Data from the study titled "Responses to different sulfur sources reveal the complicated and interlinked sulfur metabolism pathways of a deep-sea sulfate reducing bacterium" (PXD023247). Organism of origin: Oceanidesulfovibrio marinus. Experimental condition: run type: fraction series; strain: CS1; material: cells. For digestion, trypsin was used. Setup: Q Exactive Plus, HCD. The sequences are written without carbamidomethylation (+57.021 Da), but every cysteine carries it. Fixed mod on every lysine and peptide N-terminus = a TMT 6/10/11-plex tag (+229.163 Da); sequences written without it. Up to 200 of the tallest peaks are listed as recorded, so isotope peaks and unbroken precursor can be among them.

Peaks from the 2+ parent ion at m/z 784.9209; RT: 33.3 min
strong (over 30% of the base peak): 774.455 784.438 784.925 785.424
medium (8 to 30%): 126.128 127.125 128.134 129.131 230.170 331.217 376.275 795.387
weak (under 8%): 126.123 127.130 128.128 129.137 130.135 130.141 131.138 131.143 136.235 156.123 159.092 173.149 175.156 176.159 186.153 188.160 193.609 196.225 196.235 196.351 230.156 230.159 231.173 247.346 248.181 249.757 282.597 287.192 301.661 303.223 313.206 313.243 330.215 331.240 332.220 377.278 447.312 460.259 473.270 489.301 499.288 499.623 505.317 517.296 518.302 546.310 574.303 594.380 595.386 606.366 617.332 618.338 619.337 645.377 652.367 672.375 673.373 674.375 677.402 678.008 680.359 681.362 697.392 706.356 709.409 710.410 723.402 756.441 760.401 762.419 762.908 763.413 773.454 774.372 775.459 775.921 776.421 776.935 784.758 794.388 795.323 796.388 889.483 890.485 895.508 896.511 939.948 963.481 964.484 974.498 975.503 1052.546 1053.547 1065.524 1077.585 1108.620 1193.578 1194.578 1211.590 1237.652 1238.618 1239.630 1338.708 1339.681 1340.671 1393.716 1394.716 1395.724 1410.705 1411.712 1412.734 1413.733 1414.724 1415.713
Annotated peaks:
376.275  y1 +K
505.317  y2 +E
606.366  y3 +T
677.402  y4 +A
774.455  y5 +P
889.483  y6 +D
1052.546  y7 +Y
1238.618  y8 +W
331.217  b1 +T
517.296  b2 +W
680.359  b3 +Y
795.387  b4 +D
963.481  b6 +PA
756.441  y5-H2O
499.288  b2-H2O
303.223  a1
489.301  a2
652.367  a3
775.921  p-H2O^2+
784.925  p^2+
159.092  imm W
230.170  cleaved tag
126.123  tag reporter
126.128  tag reporter
127.125  tag reporter
127.130  tag reporter
128.128  tag reporter
128.134  tag reporter
129.131  tag reporter
129.137  tag reporter
130.135  tag reporter
130.141  tag reporter
131.138  tag reporter
131.143  tag reporter
231.173  cleaved tag isotope
332.220  b1 isotope
377.278  y1 isotope
518.302  b2 isotope
681.362  b3 isotope
775.459  y5 isotope
776.421  p-H2O^2+ isotope
785.424  p^2+ isotope
796.388  b4 isotope
890.485  y6 isotope
964.484  b6 isotope
1053.547  y7 isotope
1239.630  y8 isotope
Putative peptide: TWYDPATEK
Posterior probability: 99%
Mods: only the fixed ones | Molecular formula: C67[13C]8H111N13[15N]2O21 | Theoretical neutral mass: 1567.8288 Da | Mass error: -1.0 ppm | Intensity explained: 77% | Cleavages seen: 8 of 8 | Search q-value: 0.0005 | Order taken from the database: none